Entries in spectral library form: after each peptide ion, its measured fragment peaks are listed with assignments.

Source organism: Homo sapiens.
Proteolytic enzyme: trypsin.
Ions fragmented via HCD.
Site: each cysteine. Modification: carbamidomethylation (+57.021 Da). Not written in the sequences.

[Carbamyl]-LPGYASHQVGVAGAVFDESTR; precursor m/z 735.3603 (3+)
110.071	4	imm. H
111.044	10	?
115.087	8	?
120.081	51	imm. F
129.055	9	?
129.102	100	a1
136.076	25	imm. Y
143.118	12	internal VA-CO
155.082	16	internal PG
157.097	9	b1
158.092	8	y1-NH3
159.091	22	?
171.113	4	internal VA
175.119	37	y1
183.112	7	?
187.144	20	?
197.165	4	?
200.103	7	internal AGA
201.123	4	?
207.112	14	?
215.138	4	?
219.149	4	?
228.134	10	internal QV
233.128	34	?
242.185	7	?
254.149	7	b2
261.122	16	?
271.176	4	?
276.166	8	y2
284.008	4	?
288.202	8	?
290.148	12	?
313.024	21	?
318.144	13	internal PGY
327.205	7	internal VGVA
330.145	11	?
331.233	7	?
348.154	12	?
363.199	23	y3
371.168	24	?
403.231	8	?
406.706	12	?
420.703	9	?
427.708	6	?
435.216	14	?
440.700	4	b8-NH3(2+)
449.214	38	b8(2+)
460.251	12	?
474.230	4	b4
476.238	7	?
484.750	33	?
492.241	55	y4
498.750	26	b9(2+)
505.757	8	?
513.247	4	?
520.259	8	?
527.258	11	b10(2+)
534.266	14	?
541.291	4	?
548.774	10	?
554.270	8	?
560.309	7	?
562.778	25	?
577.296	4	?
584.298	11	?
589.286	4	?
598.296	11	?
607.268	56	y5
608.263	12	?
612.307	4	b12(2+)
613.275	8	internal PGYASH
623.312	24	?
673.391	7	?
694.351	30	?
741.328	10	?
754.335	100	y6
788.416	14	?
807.432	14	?
840.399	12	?
853.405	34	y7
860.467	7	?
878.469	9	?
897.417	19	b8
919.453	9	?
924.439	8	y8
925.448	10	y8 iso1
949.515	4	?
981.463	49	y9
989.501	13	?
996.486	17	b9
1024.498	7	y20(2+)
1038.495	8	?
1052.498	26	y10
1053.507	28	b10
1105.530	9	?
1139.468	4	?
1195.582	6	?
1208.597	17	y12
1355.567	7	?
1494.149	6	?
Assignment confidence: near certain, 99%